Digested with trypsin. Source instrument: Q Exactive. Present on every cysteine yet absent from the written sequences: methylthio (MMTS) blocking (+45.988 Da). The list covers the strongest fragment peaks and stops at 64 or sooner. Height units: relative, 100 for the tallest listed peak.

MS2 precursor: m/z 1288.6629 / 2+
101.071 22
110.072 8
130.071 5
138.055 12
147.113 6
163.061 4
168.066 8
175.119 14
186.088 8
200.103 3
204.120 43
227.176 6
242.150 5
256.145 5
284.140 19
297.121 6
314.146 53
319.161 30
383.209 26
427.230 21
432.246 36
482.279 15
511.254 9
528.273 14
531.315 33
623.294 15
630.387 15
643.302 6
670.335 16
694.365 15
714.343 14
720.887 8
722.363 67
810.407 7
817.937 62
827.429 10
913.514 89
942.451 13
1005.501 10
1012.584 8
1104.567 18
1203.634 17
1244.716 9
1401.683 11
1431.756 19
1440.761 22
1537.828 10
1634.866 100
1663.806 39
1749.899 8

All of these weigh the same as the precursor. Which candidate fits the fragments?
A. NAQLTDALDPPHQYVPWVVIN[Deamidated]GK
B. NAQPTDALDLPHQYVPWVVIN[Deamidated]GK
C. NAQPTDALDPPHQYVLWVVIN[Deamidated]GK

NAQLTDALDPPHQYVPWVVIN[Deamidated]GK, labeled A.

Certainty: 90%
Peak assignments: imm Q at 101.071 | imm H at 110.072 | y1 at 147.113 | b2 at 186.088 | int AQ at 200.103 | int QL at 242.150 | int PW-CO at 256.145 | int PW at 284.140 | b3-NH3 at 297.121 | b3 at 314.146 | y3 at 319.161 | int VPW at 383.209 | b4 at 427.230 | y4 at 432.246 | int VPWV at 482.279 | b5-NH3 at 511.254 | b5 at 528.273 | y5 at 531.315 | int PPHQY at 623.294 | y6 at 630.387 | b6 at 643.302 | b7 at 714.343 | y12^2+ at 720.887 | int PPHQYV at 722.363 | b8-NH3 at 810.407 | y14^2+ at 817.937 | b8 at 827.429 | y8 at 913.514 | b9 at 942.451 | y9 at 1012.584 | b13 at 1401.683 | y12 at 1440.761 | y13 at 1537.828 | y14 at 1634.866 | b15 at 1663.806 | y15 at 1749.899